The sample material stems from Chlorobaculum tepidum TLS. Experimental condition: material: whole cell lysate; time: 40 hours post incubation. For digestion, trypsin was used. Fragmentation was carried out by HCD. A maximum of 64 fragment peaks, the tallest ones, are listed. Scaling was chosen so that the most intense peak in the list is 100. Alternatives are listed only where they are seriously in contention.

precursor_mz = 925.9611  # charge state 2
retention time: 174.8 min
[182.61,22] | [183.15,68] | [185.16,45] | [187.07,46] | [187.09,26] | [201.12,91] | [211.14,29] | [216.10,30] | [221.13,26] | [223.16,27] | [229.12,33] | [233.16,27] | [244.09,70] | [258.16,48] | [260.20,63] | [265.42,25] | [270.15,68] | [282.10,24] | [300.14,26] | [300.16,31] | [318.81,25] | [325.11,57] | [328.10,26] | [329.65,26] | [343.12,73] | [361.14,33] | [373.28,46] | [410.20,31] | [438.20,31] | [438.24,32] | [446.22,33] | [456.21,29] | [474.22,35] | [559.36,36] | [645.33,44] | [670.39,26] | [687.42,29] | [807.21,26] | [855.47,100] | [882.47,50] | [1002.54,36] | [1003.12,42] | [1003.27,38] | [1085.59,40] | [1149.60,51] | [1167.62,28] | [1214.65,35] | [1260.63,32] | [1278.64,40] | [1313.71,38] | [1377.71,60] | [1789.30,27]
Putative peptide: ADSSLVESM[Oxidation]LDQWILK
Estimated probability: 99%
Runners-up: none in contention
Mass error: -3.0 ppm | Explained intensity: 34% | Cleavages seen: 9 of 15 | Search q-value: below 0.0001 | Source protein: Transcriptional regulator HTH-type FeoC domain-containing protein (CT1741, Q8KBP4) | Species: Chlorobaculum tepidum | Stretches of unproven order: A1-D2, S8-D11, L15-K16
Fragment assignments: y2+ at 260.20 | y3+ at 373.28 | y4+ at 559.36 | y5+ at 687.42 | y9+ at 1149.60 | y10+ at 1278.64 | y11+ at 1377.71 | b2+ at 187.07 | b4+ at 361.14 | b5+ at 474.22 | y5-NH3+ at 670.39 | y10-CH4SO+ at 1214.65 | y10-H2O+ at 1260.63 | y11-CH4SO+ at 1313.71 | b4-H2O+ at 343.12 | b5-H2O+ at 456.21 | a5+ at 446.22